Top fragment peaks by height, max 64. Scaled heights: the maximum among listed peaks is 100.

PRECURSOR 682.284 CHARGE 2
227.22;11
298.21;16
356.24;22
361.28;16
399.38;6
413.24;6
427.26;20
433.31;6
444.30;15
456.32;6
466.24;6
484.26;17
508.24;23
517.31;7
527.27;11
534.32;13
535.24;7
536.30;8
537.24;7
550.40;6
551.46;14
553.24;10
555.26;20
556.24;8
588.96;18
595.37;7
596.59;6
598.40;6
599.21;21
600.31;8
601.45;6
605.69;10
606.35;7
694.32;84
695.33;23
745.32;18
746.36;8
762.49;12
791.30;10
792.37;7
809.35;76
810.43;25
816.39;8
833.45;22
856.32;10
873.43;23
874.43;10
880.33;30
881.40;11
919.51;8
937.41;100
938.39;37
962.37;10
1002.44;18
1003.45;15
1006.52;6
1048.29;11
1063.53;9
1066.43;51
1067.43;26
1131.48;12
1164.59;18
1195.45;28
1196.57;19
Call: APEEGADGEM(ox)WR (99%)
Mods: oxidation on M10
Formula: C56H82N16O22S
Calculated mass: 1362.5510 Da
Bonds covered: 8 of 11
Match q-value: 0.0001
Protein: Peptidase C1A papain C-terminal domain-containing protein (B9G79_17825, A0A1Z3NCY1)
Protein positions: 102-113
Order not shown by the fragments: A1-P2, G8-E9, W11-R12
Annotation:
y8: 937.41
y5: 694.32
y6: 809.35
y9: 1066.43
y8 13C: 938.39
y7: 880.33
y10: 1195.45
y9 13C: 1067.43
y6 13C: 810.43
y5 13C: 695.33
y3: 508.24
b6: 555.26
b4: 427.26
y10 13C: 1196.57
b5: 484.26
b3: 298.21
y2: 361.28
a6: 527.27
y7 13C: 881.40
b9: 856.32
y6-H2O: 791.30
b6 13C: 556.24
a5: 456.32
b5-H2O: 466.24
y10^2+: 598.40

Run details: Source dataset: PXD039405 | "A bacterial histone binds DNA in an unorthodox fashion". Recorded for this sample: organism: Bdellovibrio bacteriovorus; material: cells; extract: sucrose gradient top fraction (soluble cytosolic proteins); method: LTQ Orbitrap Velos, CID, 120 min stepped gradient. The protease here was trypsin. Fragmentation mode: CID. Fragments were measured at unit resolution, so match them within 0.5 m/z.